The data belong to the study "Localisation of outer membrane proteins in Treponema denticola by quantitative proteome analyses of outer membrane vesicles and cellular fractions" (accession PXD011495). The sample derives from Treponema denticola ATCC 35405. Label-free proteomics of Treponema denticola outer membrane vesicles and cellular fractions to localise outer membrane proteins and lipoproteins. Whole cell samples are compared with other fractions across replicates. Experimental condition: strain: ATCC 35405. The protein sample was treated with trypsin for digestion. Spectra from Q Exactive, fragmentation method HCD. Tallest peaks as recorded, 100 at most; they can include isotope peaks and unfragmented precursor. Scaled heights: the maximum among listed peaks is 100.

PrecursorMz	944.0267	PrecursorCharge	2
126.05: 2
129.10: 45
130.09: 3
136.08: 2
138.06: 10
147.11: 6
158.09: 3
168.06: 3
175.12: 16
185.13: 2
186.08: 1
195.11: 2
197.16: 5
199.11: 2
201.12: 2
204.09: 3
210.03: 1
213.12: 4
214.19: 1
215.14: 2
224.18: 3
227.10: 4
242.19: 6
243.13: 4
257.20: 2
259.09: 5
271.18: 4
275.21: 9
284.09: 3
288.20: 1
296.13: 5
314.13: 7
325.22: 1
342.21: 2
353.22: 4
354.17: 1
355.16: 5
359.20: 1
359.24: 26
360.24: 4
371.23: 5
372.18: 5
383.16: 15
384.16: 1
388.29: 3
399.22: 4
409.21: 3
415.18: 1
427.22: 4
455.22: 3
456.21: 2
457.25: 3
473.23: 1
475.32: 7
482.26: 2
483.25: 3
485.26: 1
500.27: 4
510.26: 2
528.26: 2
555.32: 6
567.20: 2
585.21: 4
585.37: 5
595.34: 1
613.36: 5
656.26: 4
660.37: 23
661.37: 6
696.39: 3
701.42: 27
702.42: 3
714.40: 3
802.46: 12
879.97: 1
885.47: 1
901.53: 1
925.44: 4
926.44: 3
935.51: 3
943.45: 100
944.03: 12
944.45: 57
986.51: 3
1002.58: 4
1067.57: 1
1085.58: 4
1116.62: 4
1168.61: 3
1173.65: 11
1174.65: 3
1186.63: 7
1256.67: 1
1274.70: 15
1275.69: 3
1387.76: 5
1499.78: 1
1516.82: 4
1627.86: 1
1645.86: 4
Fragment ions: y1 +K at 147.11, y2 +K at 275.21, y3 +L at 388.29, y4 +S at 475.32, y6 +PE at 701.42, y7 +T at 802.46, y8 +V at 901.53, y9 +T at 1002.58, y10 +N at 1116.62, y11 +G at 1173.65, y12 +T at 1274.70, y13 +L at 1387.76, y14 +E at 1516.82, y15 +E at 1645.86, y16(2+) +L at 879.97, b2 +KL at 242.19, b3 +E at 371.23, b4 +E at 500.27, b5 +L at 613.36, b6 +T at 714.40, b8 +GN at 885.47, b9 +T at 986.51, b10 +V at 1085.58, b11 +T at 1186.63, b14 +PES at 1499.78, y1-H2O at 129.10, y1-NH3 at 130.09, y2-H2O at 257.20, y12-H2O at 1256.67, y15-H2O at 1627.86, b2-H2O at 224.18, b3-H2O at 353.22, b4-H2O at 482.26, b4-NH3 at 483.25, b5-H2O at 595.34, b6-H2O at 696.39, b9-NH3(2+) at 485.26, b10-H2O at 1067.57, b11-H2O at 1168.61, a2 at 214.19, precursor-NH3(2+) at 935.51, precursor(2+) at 944.03, int. PES-H2O at 296.13, int. PES at 314.13, int. LEE-H2O at 354.17, int. LEE at 372.18, int. TVTP at 399.22, int. TPES at 415.18, int. VTPE at 427.22, int. PESLK at 555.32, y6+i at 702.42, y11+i at 1174.65, y12+i at 1275.69
Rank 1: KLEELTGNTVTPESLKK [very strong, 99%]
Mods: none
Precursor mass error: +1.5 ppm
Source protein: (R)-2-hydroxyglutaryl-CoA dehydratase, beta subunit, putative (TDE_0389, Q73QQ4)
Residues: 175-191
Precursor neutral mass: 1886.039 Da
Order taken from the database: P12-E13